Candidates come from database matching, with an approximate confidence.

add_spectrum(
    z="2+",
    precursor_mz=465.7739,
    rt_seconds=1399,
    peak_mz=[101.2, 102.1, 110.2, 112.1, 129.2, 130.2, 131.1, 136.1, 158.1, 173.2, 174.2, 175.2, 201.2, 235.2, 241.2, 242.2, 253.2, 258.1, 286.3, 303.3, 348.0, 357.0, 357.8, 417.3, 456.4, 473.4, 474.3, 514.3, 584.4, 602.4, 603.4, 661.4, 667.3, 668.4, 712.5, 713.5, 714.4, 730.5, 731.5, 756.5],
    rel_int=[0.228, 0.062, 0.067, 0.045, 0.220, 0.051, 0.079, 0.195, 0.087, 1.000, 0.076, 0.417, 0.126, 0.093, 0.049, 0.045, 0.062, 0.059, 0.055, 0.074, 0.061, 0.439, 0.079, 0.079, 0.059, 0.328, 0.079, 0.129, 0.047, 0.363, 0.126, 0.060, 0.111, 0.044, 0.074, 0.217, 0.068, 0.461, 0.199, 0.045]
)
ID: SLQEGLKR (confident, 99%)
Mods: none | Theoretical neutral mass: 929.5294 Da | Intensity explained: 62% | Backbone bonds with an ion: 5 of 7 | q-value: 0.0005 | Taxon: Trypanosoma brucei | Observed mass: 929.533 Da | Stretches of unproven order: S1-L2, G5-L6
Peaks accounted for: y1-17 (158.1) | a2 (173.2) | y1 (175.2) | b2 (201.2) | y2-17 (286.3) | y2 (303.3) | y4-17 (456.4) | y4 (473.4) | y4 iso1 (474.3) | y5-18 (584.4) | y5 (602.4) | y5 iso1 (603.4) | y6-18 (712.5) | y6-17 (713.5) | y6-17 iso1 (714.4) | y6 (730.5) | y6 iso1 (731.5) | b7 (756.5)

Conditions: Sampled organism(s): Trypanosoma brucei. Sample details: strain: procyclic form 29-13; material: mitochondrial extract; extract: streptavidin pulldown of biotinylated proteins; genotype: RESC6-TurboID, RESC14 RNAi. Protein cleavage by trypsin. Acquisition details: instrument Orbitrap Fusion Lumos, fragmentation HCD. Expect fragment mass errors of up to 0.5 m/z.